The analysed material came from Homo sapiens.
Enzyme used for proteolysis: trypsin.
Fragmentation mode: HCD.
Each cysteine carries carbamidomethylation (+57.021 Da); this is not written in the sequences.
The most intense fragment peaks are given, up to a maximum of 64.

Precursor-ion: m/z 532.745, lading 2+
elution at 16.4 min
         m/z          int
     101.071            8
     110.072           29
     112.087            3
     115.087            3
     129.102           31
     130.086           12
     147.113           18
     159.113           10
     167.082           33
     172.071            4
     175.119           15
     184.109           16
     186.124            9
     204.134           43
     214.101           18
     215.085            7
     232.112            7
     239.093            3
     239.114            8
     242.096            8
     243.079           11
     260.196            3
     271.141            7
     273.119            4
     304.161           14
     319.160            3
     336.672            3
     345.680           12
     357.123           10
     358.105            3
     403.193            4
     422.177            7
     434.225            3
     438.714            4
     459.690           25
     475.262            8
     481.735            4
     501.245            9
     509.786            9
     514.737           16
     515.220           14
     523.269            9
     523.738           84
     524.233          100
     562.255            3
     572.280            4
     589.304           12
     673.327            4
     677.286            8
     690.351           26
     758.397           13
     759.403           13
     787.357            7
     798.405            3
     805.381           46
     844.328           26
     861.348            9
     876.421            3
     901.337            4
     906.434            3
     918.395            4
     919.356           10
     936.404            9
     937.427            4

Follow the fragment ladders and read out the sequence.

The precursor has m/z 532.745 and charge 2+, which gives a neutral mass of 1063.475 Da.

The y ladder begins at 19.018 (water plus a proton) and is read from the C-terminus:
y1 147.113: +128.095 = K
y2 204.134: +57.021 = G
y3 319.160: +115.026 = D
y4 475.262: +156.102 = R
y5 589.304: +114.042 = N
y6 690.351: +101.047 = T
y7 805.381: +115.030 = D
Interval from the last y ion to the full peptide (MH+): 259.10 = a gap, perhaps C(+57.02) + V, or M + Q

That gives [259.10 Da]DTNRDGK; these steps do not settle the rest.

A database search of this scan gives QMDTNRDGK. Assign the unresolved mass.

- QM: calculated 259.099, observed 259.10
The whole peptide comes to 1063.472 Da, against 1063.475 measured.

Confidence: 0.99
Explained peaks:
147.113	y1
204.134	y2
319.160	y3
475.262	y4
589.304	y5
690.351	y6
345.680	y6++
805.381	y7
403.193	y7++
861.348	b7
459.690	b8++
129.102	y1-H2O
130.086	y1-NH3
186.124	y2-H2O
572.280	y5-NH3
673.327	y6-NH3
336.672	y6-H2O++
242.096	b2-H2O
243.079	b2-NH3
357.123	b3-H2O
358.105	b3-NH3
844.328	b7-NH3
422.177	b7-H2O++
101.071	a1
232.112	a2
523.738	parent-H2O++
524.233	parent-NH3++
112.087	immonium R-NH3